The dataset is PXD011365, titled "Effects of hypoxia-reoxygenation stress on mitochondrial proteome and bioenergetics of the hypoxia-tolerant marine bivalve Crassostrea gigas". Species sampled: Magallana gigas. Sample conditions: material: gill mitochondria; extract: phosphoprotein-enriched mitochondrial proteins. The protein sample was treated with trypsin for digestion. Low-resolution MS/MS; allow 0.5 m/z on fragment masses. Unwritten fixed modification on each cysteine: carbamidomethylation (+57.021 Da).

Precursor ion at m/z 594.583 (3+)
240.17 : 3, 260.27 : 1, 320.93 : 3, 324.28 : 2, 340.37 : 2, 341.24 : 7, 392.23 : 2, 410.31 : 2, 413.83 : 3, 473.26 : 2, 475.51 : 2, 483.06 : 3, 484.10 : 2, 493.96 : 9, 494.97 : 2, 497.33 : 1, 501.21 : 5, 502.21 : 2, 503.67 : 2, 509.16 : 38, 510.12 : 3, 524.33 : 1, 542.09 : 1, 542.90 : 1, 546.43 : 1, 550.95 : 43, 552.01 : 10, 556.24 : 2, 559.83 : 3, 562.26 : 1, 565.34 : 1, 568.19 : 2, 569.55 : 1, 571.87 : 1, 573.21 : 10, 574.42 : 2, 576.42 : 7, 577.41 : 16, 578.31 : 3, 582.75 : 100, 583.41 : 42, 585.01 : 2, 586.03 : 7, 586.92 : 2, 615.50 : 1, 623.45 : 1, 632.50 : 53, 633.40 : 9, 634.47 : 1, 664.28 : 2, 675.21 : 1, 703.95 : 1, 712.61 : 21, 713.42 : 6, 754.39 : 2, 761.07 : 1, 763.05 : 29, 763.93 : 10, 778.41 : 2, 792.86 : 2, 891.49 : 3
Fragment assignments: y11(2+) = 632.50; y10(2+) = 550.95; y13(3+) = 509.16; y13(2+) = 763.05; y12(2+) or b12(2+) = 712.61; y9(2+) = 493.96; b4-18 = 501.21; y8(2+) = 413.83; b2-18 = 240.17; b5-18 = 664.28; b4-18 iso1 = 502.21
Putative peptide: EQTCYNCGESGHIAR, near certain, 99%
Calculated mass: 1780.7257 Da | Bond coverage: 5 of 14 | Source protein: CCHC-type domain-containing protein (A0A8W8M8M9) | Residues: 132-146 | Organism: Magallana gigas | Residues whose order the peaks leave open: E1-Q2, T3-C4, G8-R15